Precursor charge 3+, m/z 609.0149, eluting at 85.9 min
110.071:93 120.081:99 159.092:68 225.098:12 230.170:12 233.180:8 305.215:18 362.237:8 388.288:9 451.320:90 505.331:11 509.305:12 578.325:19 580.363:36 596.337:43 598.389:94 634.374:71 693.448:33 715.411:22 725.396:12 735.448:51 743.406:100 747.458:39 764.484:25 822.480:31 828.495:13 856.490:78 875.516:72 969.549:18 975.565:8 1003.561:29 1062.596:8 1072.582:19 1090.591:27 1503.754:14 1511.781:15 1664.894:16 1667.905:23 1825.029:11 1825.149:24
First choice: [TMTpro]-GFSFLFSHFK[TMTpro]
Estimated confidence: high
Modifications: a TMTpro tag on the N-terminus and a TMTpro tag on K10
Formula: C78[13C]14H131N15[15N]4O19
Error: +0.5 ppm
Intensity explained: 66%
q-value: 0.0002
Precursor neutral mass: 1824.023 Da
Residues whose order the peaks leave open: none
Peak labels: 743.406 [b4] | 120.081 [immonium F] | 598.389 [y2] | 110.071 [immonium H] | 451.320 [y1] | 856.490 [b5] | 735.448 [y3] | 596.337 [b3] | 822.480 [y4] | 1003.561 [b6] | 1090.591 [b7] | 715.411 [a4] | 578.325 [b3-H2O] | 1072.582 [b7-H2O] | 969.549 [y5] | 305.215 [cleaved tag] | 828.495 [a5] | 725.396 [b4-H2O] | 225.098 [internal SH] | 509.305 [b2] | 1825.029 [precursor] | 975.565 [a6] | 1062.596 [a7] | 362.237 [b1]

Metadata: Origin (species): Rattus norvegicus. The sample: material: hippocampus; time: aged (70 weeks old at start); tmt mix: ethanol gavage and water gavage rats; fraction: 8. Enzyme used for proteolysis: trypsin. The mass spectrometer was Q Exactive HF.